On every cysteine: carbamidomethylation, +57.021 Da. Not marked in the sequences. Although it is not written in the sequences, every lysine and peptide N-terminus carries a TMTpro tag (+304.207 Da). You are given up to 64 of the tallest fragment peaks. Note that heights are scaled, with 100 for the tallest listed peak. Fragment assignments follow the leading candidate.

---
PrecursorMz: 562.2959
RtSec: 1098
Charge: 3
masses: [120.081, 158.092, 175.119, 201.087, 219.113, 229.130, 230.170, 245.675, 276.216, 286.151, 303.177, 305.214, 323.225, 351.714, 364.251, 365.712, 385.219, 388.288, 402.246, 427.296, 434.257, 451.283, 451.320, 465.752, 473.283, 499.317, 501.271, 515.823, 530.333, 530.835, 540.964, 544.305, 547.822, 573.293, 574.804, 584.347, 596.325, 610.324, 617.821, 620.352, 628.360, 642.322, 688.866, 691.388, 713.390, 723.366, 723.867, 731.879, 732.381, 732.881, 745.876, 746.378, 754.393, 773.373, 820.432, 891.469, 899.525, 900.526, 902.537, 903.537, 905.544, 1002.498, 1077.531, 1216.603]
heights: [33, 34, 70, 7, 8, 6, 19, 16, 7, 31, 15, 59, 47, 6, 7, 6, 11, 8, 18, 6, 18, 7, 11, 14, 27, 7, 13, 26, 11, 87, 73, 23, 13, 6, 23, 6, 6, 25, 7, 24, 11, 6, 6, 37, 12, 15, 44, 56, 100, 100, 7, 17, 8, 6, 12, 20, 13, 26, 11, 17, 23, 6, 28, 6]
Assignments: 175.119: y1, 303.177: y3, 402.246: y4, 473.283: y5, 620.352: y6, 691.388: y7, 820.432: y8, 891.469: y9, 1077.531: y11, 642.322: b9^2, 158.092: y1-NH3, 229.130: y2-NH3, 286.151: y3-NH3, 385.219: y4-NH3, 1002.498: y10-H2O, 1216.603: y12-NH3, 540.964: parent-CH4SO^3, 120.081: Imm-F, 305.214: cleaved tag
Possible peptides:
#1 M[+15.9949]RGEAEAFAVGAR [high, 99%]
Modifications: oxidation on M1 | Molecular formula: C65[13C]7H118N20[15N]2O22S | Calculated monoisotopic mass: 1683.8687 Da | Mass error: -1.7 ppm | Observed mass: 1683.866 Da | Order not fixed by the main ion series: M1-R2, G3-E4, G11-A12

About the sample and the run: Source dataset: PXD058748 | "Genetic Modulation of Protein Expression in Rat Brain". The analysed material came from Rattus norvegicus. The sample: material: whole brain. Digested with trypsin. Tandem mass spectra were obtained on Orbitrap Fusion by means of HCD fragmentation.